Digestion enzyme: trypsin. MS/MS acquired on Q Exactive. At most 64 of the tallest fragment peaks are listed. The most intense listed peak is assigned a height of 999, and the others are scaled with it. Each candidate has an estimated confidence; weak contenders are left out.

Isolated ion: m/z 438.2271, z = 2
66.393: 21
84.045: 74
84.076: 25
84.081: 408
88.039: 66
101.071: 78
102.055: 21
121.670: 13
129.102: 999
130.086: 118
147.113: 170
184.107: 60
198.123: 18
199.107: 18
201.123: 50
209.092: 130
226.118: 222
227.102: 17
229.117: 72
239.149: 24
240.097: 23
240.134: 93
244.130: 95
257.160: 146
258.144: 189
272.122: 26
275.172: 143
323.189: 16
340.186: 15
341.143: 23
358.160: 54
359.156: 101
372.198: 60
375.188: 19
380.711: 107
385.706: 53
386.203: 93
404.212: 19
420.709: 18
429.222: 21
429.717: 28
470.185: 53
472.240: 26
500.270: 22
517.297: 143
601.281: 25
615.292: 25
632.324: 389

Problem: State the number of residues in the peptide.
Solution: Number of residues: 7.

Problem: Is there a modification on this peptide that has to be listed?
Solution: Modifications to report: none.

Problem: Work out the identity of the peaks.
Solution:
y1	147.113
y2	275.172
y3	404.212
y4	517.297
y5	632.324
y6++	380.711
b2	244.130
b3	359.156
b4	472.240
b5	601.281
y1-H2O	129.102
y1-NH3	130.086
y2-H2O	257.160
y2-NH3	258.144
y3-H2O	386.203
y4-NH3	500.270
y5-NH3	615.292
y6-NH3++	372.198
b2-H2O	226.118
b2-NH3	227.102
b3-H2O	341.143
a1	88.039
prec-H2O++	429.222
prec-NH3++	429.717
int DL-CO	201.123
int DL	229.117
int DLE	358.160
imm. E-H2O	84.045
imm. K-NH3	84.081
imm. Q	101.071
imm. E	102.055

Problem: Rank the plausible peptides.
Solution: DKDLEQK
How sure: firm

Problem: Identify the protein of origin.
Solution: Microtubule associated protein 1A (MAP1A, F6VXP6, Macaca mulatta), residues 1662 to 1668 (other genes whose proteins hold it: 1).

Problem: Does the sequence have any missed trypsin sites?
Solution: No cut occurred after K2, so the count is 1.

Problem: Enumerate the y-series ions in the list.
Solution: y1, y2, y3, y4, y5 and y6.